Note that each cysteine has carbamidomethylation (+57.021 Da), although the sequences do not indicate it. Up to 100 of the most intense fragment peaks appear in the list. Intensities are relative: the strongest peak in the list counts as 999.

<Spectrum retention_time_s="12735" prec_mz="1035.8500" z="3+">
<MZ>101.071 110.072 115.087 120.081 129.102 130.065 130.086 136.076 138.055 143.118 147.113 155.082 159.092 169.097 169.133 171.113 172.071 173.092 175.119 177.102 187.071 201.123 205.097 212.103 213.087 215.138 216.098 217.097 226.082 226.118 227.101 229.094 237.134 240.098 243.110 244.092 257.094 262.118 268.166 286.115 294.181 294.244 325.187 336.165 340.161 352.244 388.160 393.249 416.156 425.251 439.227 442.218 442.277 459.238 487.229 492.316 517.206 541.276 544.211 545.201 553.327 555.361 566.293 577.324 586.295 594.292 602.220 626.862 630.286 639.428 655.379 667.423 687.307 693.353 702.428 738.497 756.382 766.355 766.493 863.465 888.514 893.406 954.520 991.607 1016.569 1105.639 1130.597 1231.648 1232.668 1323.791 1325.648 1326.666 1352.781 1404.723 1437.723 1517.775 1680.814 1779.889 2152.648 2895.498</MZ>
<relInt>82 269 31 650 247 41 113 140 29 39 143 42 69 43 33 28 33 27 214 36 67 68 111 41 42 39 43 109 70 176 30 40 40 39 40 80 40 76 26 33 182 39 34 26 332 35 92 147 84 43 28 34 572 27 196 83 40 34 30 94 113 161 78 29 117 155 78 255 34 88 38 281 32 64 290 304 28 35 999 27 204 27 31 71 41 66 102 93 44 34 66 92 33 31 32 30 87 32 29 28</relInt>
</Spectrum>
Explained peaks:
  175.119 y1
  442.277 y4
  555.361 y5
  702.428 y6
  888.514 y7
  1016.569 y8
  1130.597 y9
  1231.648 y10
  1517.775 y13
  1779.889 y15
  205.097 b2
  262.118 b3
  425.251 y4-NH3
  416.156 b5-NH3
  544.211 b6-H2O
  545.201 b6-NH3
  602.220 b7-NH3
  893.406 b17-NH3++
  177.102 a2
  172.071 int. GGG
  229.094 int. GGN
  268.166 int. PAV
  286.115 int. GGGN
  101.071 Imm-Q
  110.072 Imm-H
  120.081 Imm-F
  136.076 Imm-Y
  159.092 Imm-W
Top candidate: FGGGNEGIVDELHVYNTATNQWFIPAVR as its M+1 isotope
Certainty: probable
Elemental formula: C141H206N38O42; Explained intensity: 36%; Organism: Homo sapiens; Stretches of unproven order: F1-G2, G4-H13, V14-Y15, N16-A18, P25-V27

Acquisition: Taxon: Homo sapiens. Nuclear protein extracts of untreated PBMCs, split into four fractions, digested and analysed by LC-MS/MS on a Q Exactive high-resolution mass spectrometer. Conditions of this sample: material: peripheral blood mononuclear cells; treatment: untreated control; extract: nuclear proteins; method: Q Exactive LC-MS/MS. Fragmented by HCD.